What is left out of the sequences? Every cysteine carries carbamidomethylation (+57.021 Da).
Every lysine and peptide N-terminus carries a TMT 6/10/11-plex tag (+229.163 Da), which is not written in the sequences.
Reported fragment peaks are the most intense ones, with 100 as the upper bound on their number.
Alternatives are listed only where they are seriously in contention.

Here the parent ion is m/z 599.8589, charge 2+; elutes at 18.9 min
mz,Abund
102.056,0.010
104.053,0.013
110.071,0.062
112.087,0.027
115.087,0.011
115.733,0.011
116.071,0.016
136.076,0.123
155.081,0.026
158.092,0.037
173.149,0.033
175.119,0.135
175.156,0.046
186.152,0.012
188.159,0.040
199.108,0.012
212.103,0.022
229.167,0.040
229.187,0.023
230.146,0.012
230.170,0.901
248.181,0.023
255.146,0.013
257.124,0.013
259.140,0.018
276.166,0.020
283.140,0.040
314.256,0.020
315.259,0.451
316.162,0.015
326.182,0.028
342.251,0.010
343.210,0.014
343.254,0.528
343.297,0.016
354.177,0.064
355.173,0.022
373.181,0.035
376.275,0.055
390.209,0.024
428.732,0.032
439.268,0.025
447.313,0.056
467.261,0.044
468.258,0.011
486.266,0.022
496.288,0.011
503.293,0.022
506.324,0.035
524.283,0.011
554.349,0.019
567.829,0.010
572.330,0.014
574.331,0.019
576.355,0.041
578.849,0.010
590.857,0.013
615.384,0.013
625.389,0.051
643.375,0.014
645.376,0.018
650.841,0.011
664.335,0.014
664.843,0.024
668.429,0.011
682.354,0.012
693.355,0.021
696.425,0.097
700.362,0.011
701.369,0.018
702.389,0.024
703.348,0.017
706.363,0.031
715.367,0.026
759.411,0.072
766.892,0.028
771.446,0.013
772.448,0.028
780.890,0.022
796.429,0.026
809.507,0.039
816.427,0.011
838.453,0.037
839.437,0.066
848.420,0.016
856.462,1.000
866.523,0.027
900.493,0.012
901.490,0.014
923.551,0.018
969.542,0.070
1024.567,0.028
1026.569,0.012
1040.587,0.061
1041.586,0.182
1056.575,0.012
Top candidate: LPGGAALGGTR - very high, 99%
PTMs: only the fixed ones | Theoretical neutral mass: 1197.7033 Da | Precursor error: -0.0 ppm | Cleavages seen: 10 of 10 | Species: Gallus gallus | Observed mass: 1197.703 Da | Residues the ladder does not order: none
Peak labels:
- 856.46: y10+
- 230.17: intact tag
- 343.25: b1+
- 315.26: a1+
- 175.12: y1+
- 696.43: b6+
- 759.41: y9+
- 839.44: y10-NH3+
- 354.18: internal PGGAA
- 625.39: b5+
- 467.26: internal PGGAAL
- 283.14: internal PGGA
- 809.51: b7+
- 158.09: y1-NH3+
- 838.45: y10-H2O+
- 373.18: y4-NH3+
- 428.73: y10++
- 112.09: imm(R-NH3)
- 866.52: b8+
- 155.08: internal PG
- 702.39: y8+
- 390.21: y4+
- 486.27: y5-NH3+
- 503.29: y5+
- 212.10: internal PGG
- 276.17: y2+
- 554.35: b4+
- 574.33: y6+
- 923.55: b9+
- 259.14: y2-NH3+
- 316.16: y3-NH3+
- 257.12: internal GGAA
- 590.86: precursor-H2O++
- 668.43: a6+

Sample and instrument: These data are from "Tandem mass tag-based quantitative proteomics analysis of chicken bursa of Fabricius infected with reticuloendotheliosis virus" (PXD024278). The analysed material came from Gallus gallus. Experimental condition: strain: specific-pathogen-free chicken; material: bursa of Fabricius; fraction: 8. Protease: trypsin. Fragment spectra were generated by HCD and measured on Q Exactive Plus.